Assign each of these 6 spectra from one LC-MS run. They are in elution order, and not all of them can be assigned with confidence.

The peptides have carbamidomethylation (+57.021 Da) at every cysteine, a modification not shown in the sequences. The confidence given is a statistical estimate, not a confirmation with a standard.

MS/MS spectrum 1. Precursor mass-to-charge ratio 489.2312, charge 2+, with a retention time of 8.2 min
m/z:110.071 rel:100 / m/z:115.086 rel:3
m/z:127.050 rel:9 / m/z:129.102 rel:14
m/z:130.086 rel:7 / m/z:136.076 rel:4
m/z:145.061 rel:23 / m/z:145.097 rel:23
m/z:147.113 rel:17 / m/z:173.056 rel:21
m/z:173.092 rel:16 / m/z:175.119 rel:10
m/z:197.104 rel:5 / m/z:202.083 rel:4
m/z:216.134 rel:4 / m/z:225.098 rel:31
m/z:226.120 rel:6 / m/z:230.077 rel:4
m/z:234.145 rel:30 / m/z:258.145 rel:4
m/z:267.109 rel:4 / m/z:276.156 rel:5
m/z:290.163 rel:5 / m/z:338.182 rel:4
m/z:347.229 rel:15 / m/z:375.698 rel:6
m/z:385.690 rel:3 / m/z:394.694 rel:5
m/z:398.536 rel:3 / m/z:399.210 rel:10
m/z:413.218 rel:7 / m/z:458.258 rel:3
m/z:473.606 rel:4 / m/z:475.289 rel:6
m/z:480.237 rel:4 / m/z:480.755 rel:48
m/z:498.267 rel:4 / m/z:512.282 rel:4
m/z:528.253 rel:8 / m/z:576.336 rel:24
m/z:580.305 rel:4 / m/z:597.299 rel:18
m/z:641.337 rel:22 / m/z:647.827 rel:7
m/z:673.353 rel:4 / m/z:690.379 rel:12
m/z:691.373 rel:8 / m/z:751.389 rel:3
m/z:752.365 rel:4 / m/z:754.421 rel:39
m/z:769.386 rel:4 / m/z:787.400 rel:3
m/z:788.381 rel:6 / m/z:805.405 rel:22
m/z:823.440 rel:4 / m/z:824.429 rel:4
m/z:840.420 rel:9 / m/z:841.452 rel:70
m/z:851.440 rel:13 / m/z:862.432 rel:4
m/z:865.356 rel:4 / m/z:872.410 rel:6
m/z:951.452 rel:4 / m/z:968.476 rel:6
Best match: DGN[+0.9840]NTQLSK
Assignment confidence: 80%
Also possible: DGNN[+0.9840]TQLSK - 20%
Fragment annotation (top candidate):
129.10: y1-18
130.09: y1-17
145.06: a2
147.11: y1
173.06: b2
216.13: y2-18
234.15: y2
347.23: y3
394.69: y7-17^2
458.26: y4-17
475.29: y4
576.34: y5
673.35: y6-17
690.38: y6
787.40: y7-18
788.38: y7-17
805.41: y7
862.43: y8

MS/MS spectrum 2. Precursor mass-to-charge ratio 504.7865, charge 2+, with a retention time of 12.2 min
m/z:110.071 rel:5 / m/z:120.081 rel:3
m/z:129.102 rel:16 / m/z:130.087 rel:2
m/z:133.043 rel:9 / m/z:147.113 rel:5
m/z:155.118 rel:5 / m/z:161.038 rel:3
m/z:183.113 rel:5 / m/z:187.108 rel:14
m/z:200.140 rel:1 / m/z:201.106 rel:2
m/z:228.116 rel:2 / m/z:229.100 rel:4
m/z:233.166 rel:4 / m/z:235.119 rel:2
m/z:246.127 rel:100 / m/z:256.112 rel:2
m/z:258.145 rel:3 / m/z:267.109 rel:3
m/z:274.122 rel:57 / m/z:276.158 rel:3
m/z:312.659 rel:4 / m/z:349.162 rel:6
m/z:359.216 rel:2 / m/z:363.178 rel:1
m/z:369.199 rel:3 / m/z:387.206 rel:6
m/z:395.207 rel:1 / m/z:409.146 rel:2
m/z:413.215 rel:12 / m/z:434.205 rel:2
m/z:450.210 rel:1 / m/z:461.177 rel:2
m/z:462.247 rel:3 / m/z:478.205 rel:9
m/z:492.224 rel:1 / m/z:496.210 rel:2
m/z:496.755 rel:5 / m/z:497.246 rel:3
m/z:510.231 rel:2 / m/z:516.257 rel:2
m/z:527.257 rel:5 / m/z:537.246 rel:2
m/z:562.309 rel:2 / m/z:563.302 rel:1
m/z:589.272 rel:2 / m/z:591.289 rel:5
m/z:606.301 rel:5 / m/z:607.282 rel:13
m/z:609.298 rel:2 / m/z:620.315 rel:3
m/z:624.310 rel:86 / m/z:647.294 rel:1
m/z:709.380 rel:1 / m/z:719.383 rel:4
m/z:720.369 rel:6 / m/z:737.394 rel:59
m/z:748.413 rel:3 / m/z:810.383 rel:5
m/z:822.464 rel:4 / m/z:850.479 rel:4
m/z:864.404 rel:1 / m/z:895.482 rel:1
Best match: LFKPHQAPA
Assignment confidence: 55%
Also possible: something else - 45%
Fragment annotation:
110.07: imm. H
120.08: imm. F
187.11: y2
233.17: a2
258.15: y3
620.32: y6
748.41: y7
822.46: b7
895.48: y8

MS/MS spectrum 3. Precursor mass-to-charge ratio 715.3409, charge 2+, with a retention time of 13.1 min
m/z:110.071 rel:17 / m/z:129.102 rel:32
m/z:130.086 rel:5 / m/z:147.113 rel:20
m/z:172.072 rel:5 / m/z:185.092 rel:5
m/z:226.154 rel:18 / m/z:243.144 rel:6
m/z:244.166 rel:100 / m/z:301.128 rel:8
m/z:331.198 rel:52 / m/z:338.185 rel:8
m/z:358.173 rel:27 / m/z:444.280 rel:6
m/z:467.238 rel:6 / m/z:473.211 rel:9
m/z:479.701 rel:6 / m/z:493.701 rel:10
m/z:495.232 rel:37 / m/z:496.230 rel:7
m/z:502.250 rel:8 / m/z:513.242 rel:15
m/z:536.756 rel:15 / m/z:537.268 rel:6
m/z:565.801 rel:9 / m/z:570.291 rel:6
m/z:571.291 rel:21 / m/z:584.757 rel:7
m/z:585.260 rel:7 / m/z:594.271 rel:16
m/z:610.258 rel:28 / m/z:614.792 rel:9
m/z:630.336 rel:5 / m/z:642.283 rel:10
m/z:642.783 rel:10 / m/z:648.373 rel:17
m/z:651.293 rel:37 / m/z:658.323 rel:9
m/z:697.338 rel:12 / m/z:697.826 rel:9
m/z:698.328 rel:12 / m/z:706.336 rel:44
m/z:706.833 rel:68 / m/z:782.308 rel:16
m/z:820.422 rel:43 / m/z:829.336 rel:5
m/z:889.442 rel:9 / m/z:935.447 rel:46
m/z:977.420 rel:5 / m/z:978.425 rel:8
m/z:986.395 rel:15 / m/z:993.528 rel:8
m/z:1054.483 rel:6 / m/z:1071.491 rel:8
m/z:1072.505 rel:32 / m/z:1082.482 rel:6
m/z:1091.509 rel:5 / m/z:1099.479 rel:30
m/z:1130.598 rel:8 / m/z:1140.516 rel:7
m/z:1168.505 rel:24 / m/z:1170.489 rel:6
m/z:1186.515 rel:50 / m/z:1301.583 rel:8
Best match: KNDHN[+0.9840]GDGFISPK
Assignment confidence: 99%
Mass error: +2.7 ppm
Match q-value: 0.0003
Fragment annotation:
110.07: imm. H
129.10: y1-18
130.09: y1-17
147.11: y1
185.09: int. SP
226.15: y2-18
243.14: b2
244.17: y2
331.20: y3
358.17: b3
444.28: y4
467.24: a4
493.70: b9^2
495.23: b4
536.76: y10^2
584.76: b11-18^2
585.26: y11-18^2
594.27: y11^2
610.26: b5
642.28: b12^2
642.78: y12-17^2
648.37: y6
651.29: y12^2
706.34: precursor-18^2
706.83: precursor-17^2
782.31: b7
820.42: y8
935.45: y9
986.40: b9
1071.49: a10
1072.51: y10
1099.48: b10
1168.51: b11-18
1186.52: b11
1301.58: y12

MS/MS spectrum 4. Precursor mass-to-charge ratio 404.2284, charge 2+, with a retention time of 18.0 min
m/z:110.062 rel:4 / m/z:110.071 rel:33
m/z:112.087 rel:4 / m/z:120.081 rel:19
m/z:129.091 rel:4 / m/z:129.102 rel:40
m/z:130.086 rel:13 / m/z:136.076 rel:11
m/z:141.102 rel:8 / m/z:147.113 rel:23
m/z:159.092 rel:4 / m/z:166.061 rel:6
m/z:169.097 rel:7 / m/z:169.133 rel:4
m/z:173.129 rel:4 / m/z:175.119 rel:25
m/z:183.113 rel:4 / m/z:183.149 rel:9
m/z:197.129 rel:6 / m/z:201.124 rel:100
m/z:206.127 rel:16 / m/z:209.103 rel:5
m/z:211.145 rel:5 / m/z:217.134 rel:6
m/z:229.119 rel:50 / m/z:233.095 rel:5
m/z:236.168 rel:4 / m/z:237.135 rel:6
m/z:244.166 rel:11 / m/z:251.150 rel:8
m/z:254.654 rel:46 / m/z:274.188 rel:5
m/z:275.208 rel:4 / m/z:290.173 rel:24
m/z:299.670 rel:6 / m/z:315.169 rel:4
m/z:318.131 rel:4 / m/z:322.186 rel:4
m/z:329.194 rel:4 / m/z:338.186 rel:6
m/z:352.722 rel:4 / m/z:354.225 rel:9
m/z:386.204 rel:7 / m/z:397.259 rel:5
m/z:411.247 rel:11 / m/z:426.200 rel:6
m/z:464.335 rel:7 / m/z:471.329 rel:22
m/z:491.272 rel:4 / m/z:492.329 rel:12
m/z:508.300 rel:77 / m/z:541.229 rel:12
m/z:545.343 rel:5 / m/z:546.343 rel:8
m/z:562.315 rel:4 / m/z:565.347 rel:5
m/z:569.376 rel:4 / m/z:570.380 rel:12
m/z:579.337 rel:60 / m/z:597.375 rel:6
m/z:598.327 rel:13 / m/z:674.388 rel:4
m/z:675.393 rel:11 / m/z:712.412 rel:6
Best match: DIAPHVR
Assignment confidence: 98%
Mass error: +2.9 ppm
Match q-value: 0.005
Cleavage: one end was not made by the enzyme
Fragment annotation:
110.07: imm. H
112.09: imm. R-17
141.10: int. AP-28
169.10: int. AP
175.12: y1
201.12: a2
229.12: b2
237.14: int. HV
254.65: y4^2
274.19: y2
290.17: y5^2
411.25: y3
491.27: y4-17
508.30: y4
562.32: y5-17
579.34: y5
675.39: y6-17

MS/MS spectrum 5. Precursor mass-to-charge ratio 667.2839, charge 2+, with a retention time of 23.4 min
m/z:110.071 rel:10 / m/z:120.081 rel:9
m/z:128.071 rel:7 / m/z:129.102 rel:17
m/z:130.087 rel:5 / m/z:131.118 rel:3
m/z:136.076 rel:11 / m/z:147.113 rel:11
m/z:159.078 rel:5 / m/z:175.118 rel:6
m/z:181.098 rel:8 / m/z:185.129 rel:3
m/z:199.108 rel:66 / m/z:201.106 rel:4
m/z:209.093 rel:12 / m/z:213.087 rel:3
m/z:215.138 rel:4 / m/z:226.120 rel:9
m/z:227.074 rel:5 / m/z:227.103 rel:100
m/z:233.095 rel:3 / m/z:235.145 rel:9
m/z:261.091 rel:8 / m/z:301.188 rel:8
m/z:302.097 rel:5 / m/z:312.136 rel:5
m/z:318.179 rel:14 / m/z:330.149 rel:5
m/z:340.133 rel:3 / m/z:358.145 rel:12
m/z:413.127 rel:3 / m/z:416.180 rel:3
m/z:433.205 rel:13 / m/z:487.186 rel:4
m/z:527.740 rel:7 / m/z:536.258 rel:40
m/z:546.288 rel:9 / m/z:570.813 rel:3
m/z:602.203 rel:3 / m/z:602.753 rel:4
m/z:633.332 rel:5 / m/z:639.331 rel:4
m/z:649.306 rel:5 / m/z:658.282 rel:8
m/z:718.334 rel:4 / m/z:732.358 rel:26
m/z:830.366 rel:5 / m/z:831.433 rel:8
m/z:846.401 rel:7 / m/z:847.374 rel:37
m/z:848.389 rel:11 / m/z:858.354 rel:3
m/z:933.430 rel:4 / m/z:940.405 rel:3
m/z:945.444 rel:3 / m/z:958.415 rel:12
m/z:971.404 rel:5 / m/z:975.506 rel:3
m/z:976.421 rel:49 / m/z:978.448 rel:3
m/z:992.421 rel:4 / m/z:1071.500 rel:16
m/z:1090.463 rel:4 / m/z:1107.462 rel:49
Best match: [+26.0157]-EAMEDGEIDGNK
Assignment confidence: 80%
Also possible: something else - 20%
Fragment annotation:
128.07: a1
129.10: y1-18
130.09: y1-17
147.11: y1
199.11: a2
209.09: b2-18
227.10: b2
233.10: int. ME-28
261.09: int. ME
302.10: int. EDG
318.18: y3
330.15: a3
340.13: b3-18
358.15: b3
416.18: y4-17
433.21: y4
487.19: b4
546.29: y5
658.28: precursor-18^2
732.36: y7
847.37: y8
958.42: y9-18
976.42: y9
1107.46: y10

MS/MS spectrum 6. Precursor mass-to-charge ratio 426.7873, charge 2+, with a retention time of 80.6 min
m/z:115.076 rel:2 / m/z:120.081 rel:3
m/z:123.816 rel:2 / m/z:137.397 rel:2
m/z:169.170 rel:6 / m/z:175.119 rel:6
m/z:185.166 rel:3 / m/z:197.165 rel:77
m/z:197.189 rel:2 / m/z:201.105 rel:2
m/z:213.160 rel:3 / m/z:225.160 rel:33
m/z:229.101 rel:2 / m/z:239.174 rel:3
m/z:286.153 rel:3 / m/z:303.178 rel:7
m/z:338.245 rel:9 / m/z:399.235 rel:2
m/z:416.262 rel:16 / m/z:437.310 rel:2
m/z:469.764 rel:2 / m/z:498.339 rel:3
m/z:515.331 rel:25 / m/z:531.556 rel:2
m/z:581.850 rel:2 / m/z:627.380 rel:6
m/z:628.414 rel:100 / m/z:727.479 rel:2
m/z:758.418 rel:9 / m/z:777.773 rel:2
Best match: [+26.0157]-VVLVLAGR
Assignment confidence: 85%
Also possible: something else - 15%
Mass error: +0.9 ppm
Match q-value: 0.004
Fragment annotation:
175.12: y1
185.17: int. VL-28
197.17: a2
213.16: int. VL
225.16: b2
286.15: y3-17
303.18: y3
338.25: b3
399.24: y4-17
416.26: y4
437.31: b4
515.33: y5
628.41: y6
727.48: y7

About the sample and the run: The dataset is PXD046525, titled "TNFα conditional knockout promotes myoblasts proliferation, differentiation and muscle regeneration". The origin of the sample is Mus musculus. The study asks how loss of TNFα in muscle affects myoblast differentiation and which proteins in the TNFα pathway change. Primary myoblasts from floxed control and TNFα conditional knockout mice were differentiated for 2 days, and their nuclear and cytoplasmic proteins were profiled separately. Sample conditions: material: primary myoblasts; genotype: floxed control (Tnf flox); time: 2 days differentiation; extract: nuclear protein fraction. Enzyme used for proteolysis: trypsin. Instrument and fragmentation method: Orbitrap Exploris 480, HCD.